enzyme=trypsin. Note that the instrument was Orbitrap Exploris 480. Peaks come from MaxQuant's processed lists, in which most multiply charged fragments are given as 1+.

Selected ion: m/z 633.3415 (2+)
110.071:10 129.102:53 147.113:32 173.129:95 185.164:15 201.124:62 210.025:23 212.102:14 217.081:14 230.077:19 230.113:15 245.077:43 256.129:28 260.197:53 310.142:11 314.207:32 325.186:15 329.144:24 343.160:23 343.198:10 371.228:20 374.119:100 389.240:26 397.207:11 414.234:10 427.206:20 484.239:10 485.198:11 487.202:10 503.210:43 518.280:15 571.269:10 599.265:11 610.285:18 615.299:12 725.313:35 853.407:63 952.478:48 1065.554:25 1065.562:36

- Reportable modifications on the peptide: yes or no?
  Yes, list dioxidation on M10.

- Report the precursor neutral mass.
  Result 1264.668 Da; calc: (m/z − 1.00728) × 2.

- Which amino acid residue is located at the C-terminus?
  Lysine [K].

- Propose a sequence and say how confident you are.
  {"SILVKDTQAM[Dioxidation]K": "90%"}

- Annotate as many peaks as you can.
  - 129.102: y1-18
- 147.113: y1
- 173.129: a2
- 201.124: b2
- 212.102: TQ-18 internal
- 217.081: DT internal
- 230.113: TQ internal
- 310.142: y2
- 314.207: b3
- 343.198: VKD internal
- 427.206: y7^2+
- 610.285: y5
- 725.313: y6
- 853.407: y7
- 952.478: y8
- 1065.562: y9

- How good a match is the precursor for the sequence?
  Referenced to the computed m/z of 633.3421, the error is -1.0 ppm.

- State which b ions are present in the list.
  b2 and b3.

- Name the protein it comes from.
  Pyruvate carboxylase, mitochondrial (PC, P11498), residues 1086 to 1096.